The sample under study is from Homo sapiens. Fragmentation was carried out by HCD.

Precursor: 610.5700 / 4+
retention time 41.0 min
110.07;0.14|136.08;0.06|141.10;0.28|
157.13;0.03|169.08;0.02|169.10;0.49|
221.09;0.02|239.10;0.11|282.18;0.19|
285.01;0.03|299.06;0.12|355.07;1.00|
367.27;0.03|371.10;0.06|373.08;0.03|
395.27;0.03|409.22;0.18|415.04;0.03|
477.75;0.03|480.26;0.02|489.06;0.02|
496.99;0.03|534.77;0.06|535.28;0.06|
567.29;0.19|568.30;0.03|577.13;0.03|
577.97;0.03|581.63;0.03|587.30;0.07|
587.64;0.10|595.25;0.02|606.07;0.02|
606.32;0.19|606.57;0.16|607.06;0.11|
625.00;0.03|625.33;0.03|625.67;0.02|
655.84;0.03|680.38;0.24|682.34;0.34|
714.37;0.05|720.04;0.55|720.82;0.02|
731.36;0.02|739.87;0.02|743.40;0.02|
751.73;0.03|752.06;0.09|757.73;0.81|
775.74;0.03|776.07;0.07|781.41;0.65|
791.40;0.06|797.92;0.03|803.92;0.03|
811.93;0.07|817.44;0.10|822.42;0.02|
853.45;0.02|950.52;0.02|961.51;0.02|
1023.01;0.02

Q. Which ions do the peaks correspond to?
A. y3 (409.22); y4 (480.26); y5 (567.29); y6 (680.38); y7 (817.44); y8²⁺ (477.75); y9²⁺ (534.77); y11²⁺ (655.84); y17²⁺ (1023.01); y17³⁺ (682.34); y18³⁺ (720.04); y19³⁺ (757.73); y20³⁺ (781.41); b2 (169.10); b3 (282.18); b4 (395.27); b13²⁺ (743.40); b14²⁺ (811.93); b15³⁺ (587.30); b16³⁺ (625.00); a2 (141.10); a4 (367.27); prec-H2O⁴⁺ (606.07); prec-NH3⁴⁺ (606.32); imm. H (110.07); imm. Y (136.08); y9²⁺ isotope (535.28); b15³⁺ isotope (587.64); prec-NH3⁴⁺ isotope (606.57)

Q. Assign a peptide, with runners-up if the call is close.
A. PAILYNDRSVLENHHLSAAYR
Probability correct: 0.99
Also possible: nothing close

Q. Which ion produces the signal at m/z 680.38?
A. The ion y6 accounts for m/z 680.38: the last 6 residues (LSAAYR), charge 1+.

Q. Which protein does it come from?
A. Dual specificity calcium/calmodulin-dependent 3',5'-cyclic nucleotide phosphodiesterase 1C (PDE1C, Q14123), residues 287 to 307.